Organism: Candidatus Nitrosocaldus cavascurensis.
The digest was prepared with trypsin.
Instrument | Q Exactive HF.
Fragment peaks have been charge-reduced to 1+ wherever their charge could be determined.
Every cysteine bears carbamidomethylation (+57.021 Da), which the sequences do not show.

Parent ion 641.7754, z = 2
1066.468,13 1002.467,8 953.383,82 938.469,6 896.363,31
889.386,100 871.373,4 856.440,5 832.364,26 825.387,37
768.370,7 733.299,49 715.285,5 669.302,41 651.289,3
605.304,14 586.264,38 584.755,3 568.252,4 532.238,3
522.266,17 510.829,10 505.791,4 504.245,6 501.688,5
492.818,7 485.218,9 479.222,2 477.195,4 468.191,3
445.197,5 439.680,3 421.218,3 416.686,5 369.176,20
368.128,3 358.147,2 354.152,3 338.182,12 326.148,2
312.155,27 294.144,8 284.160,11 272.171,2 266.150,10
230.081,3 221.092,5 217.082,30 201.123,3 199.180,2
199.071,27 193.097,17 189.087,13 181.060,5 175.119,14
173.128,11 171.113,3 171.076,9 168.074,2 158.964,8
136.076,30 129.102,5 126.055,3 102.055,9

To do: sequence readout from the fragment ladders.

The neutral mass calculated from the precursor m/z 641.7754 and charge 2+ is 1281.536 Da.

The y ladder begins at 19.018 (water plus a proton) and is read from the C-terminus:
y1 175.119: +156.101 = R
y2 338.182: +163.063 = Y
y3 485.218: +147.036 = M(+15.99)
y4 586.264: +101.046 = T
y5 733.299: +147.035 = M(+15.99)
y6 896.363: +163.064 = Y
y7 953.383: +57.020 = G
y8 1066.468: +113.085 = L/I
Taking the last y ion from MH+ leaves 216.08 = a mass that would fit D + T, or E + S

Putting the steps together: {216.08}LGYM(+15.99)TM(+15.99)YR. This is not a full sequence. Any L could be I.

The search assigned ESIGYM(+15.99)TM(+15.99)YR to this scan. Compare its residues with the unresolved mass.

Gap 216.08 -> ES (216.075)
The peptide's calculated mass is 1281.537 Da.

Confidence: almost certain, 99%
Annotated peaks: {"175.119": "y1", "338.182": "y2", "485.218": "y3", "586.264": "y4", "733.299": "y5", "896.363": "y6", "953.383": "y7", "477.195": "y7 2+", "1066.468": "y8", "217.082": "b2", "421.218": "y3-CH4SO", "468.191": "y3-NH3", "522.266": "y4-CH4SO", "568.252": "y4-H2O", "669.302": "y5-CH4SO", "715.285": "y5-H2O", "358.147": "y5-H2O 2+", "832.364": "y6-CH4SO", "439.680": "y6-H2O 2+", "889.386": "y7-CH4SO", "445.197": "y7-CH4SO 2+", "1002.467": "y8-CH4SO", "199.071": "b2-H2O", "312.155": "b3-H2O", "369.176": "b4-H2O", "532.238": "b5-H2O", "102.055": "a1", "189.087": "a2", "171.113": "int. IG", "173.128": "int. SI-CO", "193.097": "int. GY-CO", "201.123": "int. SI", "221.092": "int. GY", "368.128": "int. GYM(+15.99)", "136.076": "Imm-Y"}